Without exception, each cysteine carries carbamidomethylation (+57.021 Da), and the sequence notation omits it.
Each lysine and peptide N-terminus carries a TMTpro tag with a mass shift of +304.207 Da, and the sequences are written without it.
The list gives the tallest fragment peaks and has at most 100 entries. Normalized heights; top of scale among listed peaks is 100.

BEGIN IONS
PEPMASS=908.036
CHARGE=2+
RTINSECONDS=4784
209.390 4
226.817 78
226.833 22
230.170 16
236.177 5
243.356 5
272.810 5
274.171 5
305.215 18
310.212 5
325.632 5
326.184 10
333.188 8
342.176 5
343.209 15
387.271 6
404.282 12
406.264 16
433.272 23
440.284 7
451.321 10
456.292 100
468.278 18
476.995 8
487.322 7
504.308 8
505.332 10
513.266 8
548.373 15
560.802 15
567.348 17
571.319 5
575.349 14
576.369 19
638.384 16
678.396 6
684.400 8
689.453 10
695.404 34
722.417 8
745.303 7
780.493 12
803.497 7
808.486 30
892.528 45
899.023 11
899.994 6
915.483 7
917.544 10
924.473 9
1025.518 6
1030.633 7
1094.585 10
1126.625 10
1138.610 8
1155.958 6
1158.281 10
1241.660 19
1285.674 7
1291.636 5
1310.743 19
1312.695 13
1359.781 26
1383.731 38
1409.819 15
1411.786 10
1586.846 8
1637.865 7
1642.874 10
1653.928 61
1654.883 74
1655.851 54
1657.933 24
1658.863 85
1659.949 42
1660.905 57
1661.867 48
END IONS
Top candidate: TVALNNITLDIPAR
Confidence in the match: confident
PTMs: only the fixed ones | Calculated monoisotopic mass: 1814.0586 Da | Intensity explained: 24% | Cleavages seen: 11 of 13 | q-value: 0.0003 | Order not fixed by the main ion series: P12-R14
Ion assignments: tag ion (305.215); y3-NH3 (326.184); int. LNN (342.176); y3 (343.209); b1 (406.264); y4 (456.292); b2-H2O (487.322); b2 (505.332); a3 (548.373); y5 (571.319); b3 (576.369); y6 (684.400); b4 (689.453); b5 (803.497); p-H2O(2+) (899.023); b6 (917.544); b7 (1030.633); y10 (1126.625); y12 (1310.743); b10 (1359.781); y13 (1409.819)
Apparently also in the isolation window: QAAFSDTIFVVGTR/2 at m/z 908.50, with y3 (333.188); b2 (504.308); b3 (575.349); y6 (678.396); b4 (722.417); y8 (892.528); b6 (924.473); b7 (1025.518); y10 (1094.585); b8 (1138.610); y11 (1241.660); b9 (1285.674); y12 (1312.695); y13 (1383.731)

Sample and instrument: Cleavage enzyme: trypsin. Measurements were performed with Orbitrap Fusion Lumos as the instrument.